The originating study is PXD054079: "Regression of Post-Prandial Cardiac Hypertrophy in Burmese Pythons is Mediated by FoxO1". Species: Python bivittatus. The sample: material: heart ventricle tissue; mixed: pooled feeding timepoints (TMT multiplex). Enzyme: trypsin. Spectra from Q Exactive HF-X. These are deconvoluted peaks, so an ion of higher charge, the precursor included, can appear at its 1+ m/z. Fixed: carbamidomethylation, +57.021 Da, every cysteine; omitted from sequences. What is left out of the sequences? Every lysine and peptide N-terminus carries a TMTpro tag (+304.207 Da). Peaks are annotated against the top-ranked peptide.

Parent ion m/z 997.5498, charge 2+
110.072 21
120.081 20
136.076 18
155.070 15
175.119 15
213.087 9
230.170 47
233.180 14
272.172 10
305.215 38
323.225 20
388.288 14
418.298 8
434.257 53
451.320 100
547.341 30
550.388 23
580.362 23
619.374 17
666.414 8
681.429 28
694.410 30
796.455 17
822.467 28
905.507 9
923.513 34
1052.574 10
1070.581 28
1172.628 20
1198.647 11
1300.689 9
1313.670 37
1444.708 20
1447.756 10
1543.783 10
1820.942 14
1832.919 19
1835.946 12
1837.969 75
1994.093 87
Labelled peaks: F immonium (120.08) | tag ion (305.22) | b1 (434.26) | y1 (451.32) | b2 (547.34) | y2 (550.39) | a3 (666.41) | y3 (681.43) | b3 (694.41) | y4 (796.46) | b4 (822.47) | b5-H2O (905.51) | b5 (923.51) | b6-H2O (1052.57) | b6 (1070.58) | y7 (1172.63) | b7 (1198.65) | y8 (1300.69) | b8 (1313.67) | b9 (1444.71) | y9 (1447.76) | b10 (1543.78) | precursor (1994.09)
Sequence: ELFQTFQDMVK, high
PTMs: only the fixed ones; Monoisotopic mass: 1993.0840 Da; Precursor mass error: +0.5 ppm; Intensity explained: 65%; Cleavages seen: 10 of 10; Protein: Peroxisomal carnitine O-octanoyltransferase (CROT, A0A9F2N7C4); Protein positions: 595-605; Protein's organism: Python bivittatus; Neutral mass: 1993.085 Da